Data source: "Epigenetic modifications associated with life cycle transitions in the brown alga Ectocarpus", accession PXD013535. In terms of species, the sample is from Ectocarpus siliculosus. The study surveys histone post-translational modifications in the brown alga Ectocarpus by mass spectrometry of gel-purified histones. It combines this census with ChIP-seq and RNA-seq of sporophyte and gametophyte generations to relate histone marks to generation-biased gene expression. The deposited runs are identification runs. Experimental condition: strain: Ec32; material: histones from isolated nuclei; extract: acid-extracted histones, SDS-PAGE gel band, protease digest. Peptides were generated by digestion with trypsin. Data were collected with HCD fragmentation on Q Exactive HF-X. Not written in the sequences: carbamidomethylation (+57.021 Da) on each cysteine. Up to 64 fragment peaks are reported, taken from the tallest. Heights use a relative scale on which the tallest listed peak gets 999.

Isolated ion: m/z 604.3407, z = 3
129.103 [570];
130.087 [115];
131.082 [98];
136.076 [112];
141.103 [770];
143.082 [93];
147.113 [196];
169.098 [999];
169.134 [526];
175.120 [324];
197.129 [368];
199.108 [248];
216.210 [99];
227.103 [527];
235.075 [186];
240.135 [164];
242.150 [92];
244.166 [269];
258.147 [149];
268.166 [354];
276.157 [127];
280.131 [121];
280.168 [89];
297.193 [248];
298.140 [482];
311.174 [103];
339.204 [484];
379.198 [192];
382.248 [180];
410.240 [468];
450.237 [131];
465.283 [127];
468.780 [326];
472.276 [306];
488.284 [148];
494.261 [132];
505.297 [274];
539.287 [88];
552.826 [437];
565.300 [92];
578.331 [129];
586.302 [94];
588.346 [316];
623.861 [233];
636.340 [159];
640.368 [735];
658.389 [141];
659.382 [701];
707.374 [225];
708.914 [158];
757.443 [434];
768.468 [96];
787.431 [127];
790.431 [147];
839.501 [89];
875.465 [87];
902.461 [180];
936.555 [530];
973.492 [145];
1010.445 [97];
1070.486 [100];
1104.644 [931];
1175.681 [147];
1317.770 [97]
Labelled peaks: 129.103 (y1-H2O) | 130.087 (y1-NH3) | 141.103 (a2) | 143.082 (internal AA) | 147.113 (y1) | 169.098 (b2) | 169.134 (internal PV-CO) | 197.129 (internal PV) | 199.108 (internal PE-CO) | 227.103 (internal PE) | 240.135 (internal AAP) | 242.150 (internal VAA) | 258.147 (y2-H2O) | 268.166 (internal PVA) | 276.157 (y2) | 280.131 (b3-H2O) | 297.193 (internal PAK) | 298.140 (b3) | 311.174 (internal AAAP) | 339.204 (internal PVAA) | 410.240 (internal PVAAA) | 465.283 (internal PAPAK) | 468.780 (y9^2+) | 472.276 (y4) | 494.261 (b5) | 505.297 (y16^3+) | 552.826 (y11^2+) | 565.300 (b6) | 588.346 (y12^2+) | 623.861 (y13^2+) | 636.340 (b7) | 640.368 (y6) | 659.382 (y14^2+) | 707.374 (b8) | 708.914 (y15^2+) | 757.443 (y16^2+) | 768.468 (y7) | 839.501 (y8) | 875.465 (b10) | 936.555 (y9) | 1104.644 (y11) | 1175.681 (y12)
Sequences that fit:
#1 APEPVAAAPAPAKPAPVEK (0.99)
Precursor mass error: +0.8 ppm
Bonds covered: 14 of 18
Protein match: Uncharacterized protein (Esi_0311_0009, D7FWQ9)
Observed mass: 1810.000 Da
Order taken from the database: A1-P2, P9-A10, P14-A15, P16-V17